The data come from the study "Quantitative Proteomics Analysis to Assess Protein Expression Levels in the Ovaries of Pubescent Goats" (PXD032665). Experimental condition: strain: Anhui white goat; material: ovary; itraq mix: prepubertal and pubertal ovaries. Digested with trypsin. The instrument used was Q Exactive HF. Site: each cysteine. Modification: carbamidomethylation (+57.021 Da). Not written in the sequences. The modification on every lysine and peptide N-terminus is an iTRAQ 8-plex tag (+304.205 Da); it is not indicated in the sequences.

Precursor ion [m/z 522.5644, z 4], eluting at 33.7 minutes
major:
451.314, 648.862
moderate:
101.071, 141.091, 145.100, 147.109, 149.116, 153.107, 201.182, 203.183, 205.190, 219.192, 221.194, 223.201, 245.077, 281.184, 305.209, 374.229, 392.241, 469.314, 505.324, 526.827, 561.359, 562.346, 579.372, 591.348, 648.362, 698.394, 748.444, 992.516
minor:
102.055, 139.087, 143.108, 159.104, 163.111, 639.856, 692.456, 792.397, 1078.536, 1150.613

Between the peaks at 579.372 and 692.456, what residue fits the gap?
Observed difference: 113.084. Matching residue: leucine or isoleucine (L/I). Residue mass: 113.084.

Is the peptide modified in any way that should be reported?
No, none to report.

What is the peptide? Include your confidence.
- SLKDEDVLQK - almost certain, 99%

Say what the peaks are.
451.314 y1, 579.372 y2, 692.456 y3, 1150.613 y7, 392.241 b1, 505.324 b2, 469.314 b3++, 526.827 b4++, 591.348 b5++, 648.862 b6++, 698.394 b7++, 561.359 y2-H2O, 562.346 y2-NH3, 639.856 b6-H2O++, 245.077 int. DE, 792.397 int. KDED, 101.071 Imm-Q, 102.055 Imm-E, 305.209 intact tag

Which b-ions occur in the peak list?
b1, b2, b3, b4, b5, b6 and b7.

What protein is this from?
Very-long-chain enoyl-CoA reductase (A0A8C2RGA5), residues 84 to 93; the same sequence is also encoded elsewhere (other genes: 7).